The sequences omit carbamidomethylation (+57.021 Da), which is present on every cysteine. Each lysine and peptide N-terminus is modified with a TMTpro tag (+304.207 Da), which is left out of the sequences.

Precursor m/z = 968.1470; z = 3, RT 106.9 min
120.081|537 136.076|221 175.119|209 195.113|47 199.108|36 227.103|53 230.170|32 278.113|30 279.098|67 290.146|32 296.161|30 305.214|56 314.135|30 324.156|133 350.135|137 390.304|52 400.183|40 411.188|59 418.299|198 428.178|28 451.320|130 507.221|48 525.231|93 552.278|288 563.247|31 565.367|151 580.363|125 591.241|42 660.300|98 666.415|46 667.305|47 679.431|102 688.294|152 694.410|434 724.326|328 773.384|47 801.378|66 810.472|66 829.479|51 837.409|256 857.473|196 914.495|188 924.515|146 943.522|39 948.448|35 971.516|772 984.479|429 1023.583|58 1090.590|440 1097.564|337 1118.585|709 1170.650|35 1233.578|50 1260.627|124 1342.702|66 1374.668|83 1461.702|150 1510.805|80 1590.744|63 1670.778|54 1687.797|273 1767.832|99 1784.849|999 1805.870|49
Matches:
1) LFEYGGFPPESNYLFLGDYVDR: 0.99
Precursor error: +0.2 ppm; Explained intensity: 87%; Bond coverage: 21 of 21; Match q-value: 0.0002; Precursor neutral mass: 2901.419 Da; Stretches of unproven order: none
Ions assigned:
175.119: y1 +R
290.146: y2 +D
195.113: y3^2 +V
552.278: y4 +Y
667.305: y5 +D
724.326: y6 +G
837.409: y7 +L
984.479: y8 +F
1097.564: y9 +L
1260.627: y10 +Y
1374.668: y11 +N
1461.702: y12 +S
1590.744: y13 +E
1687.797: y14 +P
1784.849: y15 +P
418.299: b1 +L
565.367: b2 +F
694.410: b3 +E
857.473: b4 +Y
914.495: b5 +G
971.516: b6 +G
1118.585: b7 +F
1805.870: b13
1670.778: y14-17
1767.832: y15-17
390.304: a1
666.415: a3
829.479: a4
943.522: a6
1090.590: a7
199.108: int(PE-28)
227.103: int(PE)
278.113: int(NY)
279.098: int(DY)
314.135: int(PES)
324.156: int(PPE)
350.135: int(EYG)
411.188: int(PPES)
428.178: int(PESN)
525.231: int(PPESN)
591.241: int(PESNY)
688.294: int(PPESNY)
120.081: F immonium
136.076: Y immonium
305.214: cleaved tag

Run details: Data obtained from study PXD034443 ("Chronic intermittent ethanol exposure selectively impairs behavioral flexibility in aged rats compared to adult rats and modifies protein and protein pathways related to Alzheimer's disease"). Sampled organism(s): Rattus norvegicus. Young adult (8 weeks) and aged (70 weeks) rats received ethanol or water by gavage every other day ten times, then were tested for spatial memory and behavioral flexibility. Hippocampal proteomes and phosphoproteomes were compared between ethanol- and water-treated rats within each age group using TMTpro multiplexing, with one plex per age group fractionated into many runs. Sample conditions: material: hippocampus; time: young adult (8 weeks old at start); tmt mix: ethanol gavage and water gavage rats; fraction: 5. The digestion used trypsin. Analysis was carried out on Q Exactive HF.